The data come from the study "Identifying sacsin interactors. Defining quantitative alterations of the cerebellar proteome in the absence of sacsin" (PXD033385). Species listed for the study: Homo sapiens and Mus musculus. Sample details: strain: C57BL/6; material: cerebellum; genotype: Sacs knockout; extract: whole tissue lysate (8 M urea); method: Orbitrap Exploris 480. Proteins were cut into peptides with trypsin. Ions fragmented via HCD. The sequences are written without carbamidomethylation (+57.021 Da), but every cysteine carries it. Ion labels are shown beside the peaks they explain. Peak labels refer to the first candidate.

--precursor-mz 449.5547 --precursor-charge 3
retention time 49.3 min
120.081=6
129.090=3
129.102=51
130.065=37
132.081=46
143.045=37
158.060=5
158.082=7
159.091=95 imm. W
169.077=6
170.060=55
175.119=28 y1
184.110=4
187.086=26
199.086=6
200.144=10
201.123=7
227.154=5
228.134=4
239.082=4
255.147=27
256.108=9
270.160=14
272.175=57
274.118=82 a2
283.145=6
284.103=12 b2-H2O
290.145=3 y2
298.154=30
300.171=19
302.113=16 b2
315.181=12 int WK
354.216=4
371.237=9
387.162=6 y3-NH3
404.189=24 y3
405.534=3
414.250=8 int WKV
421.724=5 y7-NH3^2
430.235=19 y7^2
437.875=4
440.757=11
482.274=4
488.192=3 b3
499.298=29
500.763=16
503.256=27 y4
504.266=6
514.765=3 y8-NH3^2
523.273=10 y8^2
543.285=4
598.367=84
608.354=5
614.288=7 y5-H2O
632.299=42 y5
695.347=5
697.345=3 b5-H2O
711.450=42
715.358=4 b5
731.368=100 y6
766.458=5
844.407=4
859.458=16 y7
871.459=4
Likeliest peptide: DWWKVEVNDR [0.99]
PTMs: none; Molecular formula: C61H87N17O18; Theoretical neutral mass: 1345.6415 Da; Backbone bonds with an ion: 8 of 9; Order not fixed by the main ion series: D1-W2